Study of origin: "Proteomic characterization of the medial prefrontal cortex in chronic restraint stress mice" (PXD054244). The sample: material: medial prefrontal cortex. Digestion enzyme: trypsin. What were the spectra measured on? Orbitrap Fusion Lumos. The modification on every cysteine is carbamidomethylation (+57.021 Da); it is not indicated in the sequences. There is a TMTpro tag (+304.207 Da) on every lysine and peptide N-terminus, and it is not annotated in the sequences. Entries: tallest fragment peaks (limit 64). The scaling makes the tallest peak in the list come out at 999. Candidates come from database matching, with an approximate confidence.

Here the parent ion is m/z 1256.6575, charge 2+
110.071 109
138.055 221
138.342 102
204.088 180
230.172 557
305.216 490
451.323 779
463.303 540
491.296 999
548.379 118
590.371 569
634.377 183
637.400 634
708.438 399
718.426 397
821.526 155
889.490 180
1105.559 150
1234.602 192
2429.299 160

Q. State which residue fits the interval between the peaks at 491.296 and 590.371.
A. The two peaks differ by 99.075; this matches valine (V), residue mass 99.068.

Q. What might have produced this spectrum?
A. WVQGNTDEAQEELAWK
Confidence in the match: high, 99%

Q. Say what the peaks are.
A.
- b1, 491.296
- y1, 451.323
- y2, 637.400
- b2, 590.371
- a1, 463.303
- whole tag, 305.216
- y3, 708.438
- b3, 718.426
- b8, 1234.602
- b5, 889.490
- y4, 821.526
- b7, 1105.559

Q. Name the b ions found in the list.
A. b1, b2, b3, b5, b7 and b8.

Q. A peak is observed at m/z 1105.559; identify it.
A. Ion: b7. m/z: 1105.559. Corresponds to the first 7 residues (WVQGNTD), charge 1+.